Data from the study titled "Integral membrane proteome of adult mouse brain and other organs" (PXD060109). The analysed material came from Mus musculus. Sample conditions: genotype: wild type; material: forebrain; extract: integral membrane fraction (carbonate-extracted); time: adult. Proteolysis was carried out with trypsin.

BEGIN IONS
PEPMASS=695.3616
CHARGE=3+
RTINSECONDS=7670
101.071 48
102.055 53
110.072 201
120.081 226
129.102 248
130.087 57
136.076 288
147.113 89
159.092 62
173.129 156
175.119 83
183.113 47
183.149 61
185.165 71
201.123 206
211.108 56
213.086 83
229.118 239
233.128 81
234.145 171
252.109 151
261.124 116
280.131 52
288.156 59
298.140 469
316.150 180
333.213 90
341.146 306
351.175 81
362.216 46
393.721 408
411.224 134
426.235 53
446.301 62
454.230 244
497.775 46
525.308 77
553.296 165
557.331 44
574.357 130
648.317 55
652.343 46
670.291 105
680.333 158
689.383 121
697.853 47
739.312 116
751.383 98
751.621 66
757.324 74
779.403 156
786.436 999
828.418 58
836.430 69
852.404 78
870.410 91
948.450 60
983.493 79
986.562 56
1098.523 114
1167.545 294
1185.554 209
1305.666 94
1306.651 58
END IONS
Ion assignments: 147.113 y1, 234.145 y2, 333.213 y3, 446.301 y4, 574.357 y5, 689.383 y6, 786.436 y7, 393.721 y7 2+, 1305.666 y12, 828.418 y16 2+, 229.118 b2, 316.150 b3, 680.333 b7, 779.403 b8, 836.430 b9, 983.493 b10, 1098.523 b11, 1185.554 b12, 129.102 y1-H2O, 130.087 y1-NH3, 557.331 y5-NH3, 211.108 b2-H2O, 298.140 b3-H2O, 411.224 b4-H2O, 1167.545 b12-H2O, 201.123 a2, 288.156 a3, 652.343 a7, 213.086 PD internal, 252.109 GGH internal, 341.146 PDQ internal, 351.175 GGHV internal, 454.230 LPDQ internal, 553.296 PDQLV internal, 101.071 Q immonium, 110.072 H immonium, 120.081 F immonium
Sequence: [Formyl]-SLSLGGHVGFDSLPDQLVSK 75%; else S[Formyl]LSLGGHVGFDSLPDQLVSK 5%; else SLS[Formyl]LGGHVGFDSLPDQLVSK 5%
These differ only in where the modification sits.
Observed mass: 2083.063 Da